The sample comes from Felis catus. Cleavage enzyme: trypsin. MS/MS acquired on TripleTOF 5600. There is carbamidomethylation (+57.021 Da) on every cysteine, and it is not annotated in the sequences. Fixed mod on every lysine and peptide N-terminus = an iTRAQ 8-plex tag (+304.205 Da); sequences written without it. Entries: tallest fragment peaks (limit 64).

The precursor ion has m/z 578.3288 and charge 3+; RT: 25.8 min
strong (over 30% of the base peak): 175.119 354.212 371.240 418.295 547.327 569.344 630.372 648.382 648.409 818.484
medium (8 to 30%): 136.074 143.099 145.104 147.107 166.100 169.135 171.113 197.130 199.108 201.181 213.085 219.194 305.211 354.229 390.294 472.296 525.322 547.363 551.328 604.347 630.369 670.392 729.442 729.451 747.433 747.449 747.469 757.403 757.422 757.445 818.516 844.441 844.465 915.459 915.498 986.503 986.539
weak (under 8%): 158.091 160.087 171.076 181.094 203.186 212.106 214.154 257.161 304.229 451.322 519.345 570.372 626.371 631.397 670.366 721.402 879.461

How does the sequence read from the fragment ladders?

For the precursor at m/z 578.3288 in charge state 3+, the neutral mass is 1731.965 Da.

y ions, from the C-terminus, starting at water plus a proton (19.018):
y1 175.119: +156.101 = R
y3 371.240: +196.121 = tentatively P + V, order unknown
y4 472.296: +101.056 = T
y5 569.344: +97.048 = P
y6 670.392: +101.048 = T
y7 757.422: +87.030 = S
y8 844.441: +87.019 = S
What remains between the final y ion and the whole peptide (MH+)? 888.53 = residues left unassigned

b series, read from the N-terminus, beginning at a proton (1.007):
b1 418.295: +417.288 = L/I with the terminal +304.21
b3 648.382: +230.087 = tentatively E + T, order unknown
b4 747.449: +99.067 = V
b5 818.484: +71.035 = A

Given the precursor mass, the b ion at 818.484 and the y ion at 844.441 break bonds that are 71.05 apart: A

Combined: L<230.087>VAASSTPT<196.121>R. These steps give only the mass of each gap. Mass does not tell L from I, so L stands for either.

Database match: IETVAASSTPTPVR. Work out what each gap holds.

ET accounts for the 230.087 gap (calc. 230.090).
PV accounts for the 196.121 gap (calc. 196.121).
The peptide's calculated mass is 1731.967 Da.

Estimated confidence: secure, 99%
Matched peaks:
175.119 y1
371.240 y3
472.296 y4
569.344 y5
670.392 y6
757.422 y7
844.441 y8
915.498 y9
986.539 y10
418.295 b1
648.382 b3
747.449 b4
818.484 b5
158.091 y1-17
257.161 y2-17
354.212 y3-17
551.328 y5-18
630.372 b3-18
729.442 b4-18
519.345 a2
169.135 PV-28 internal
171.113 VA internal
197.130 PV internal
199.108 TP internal
305.211 tag ion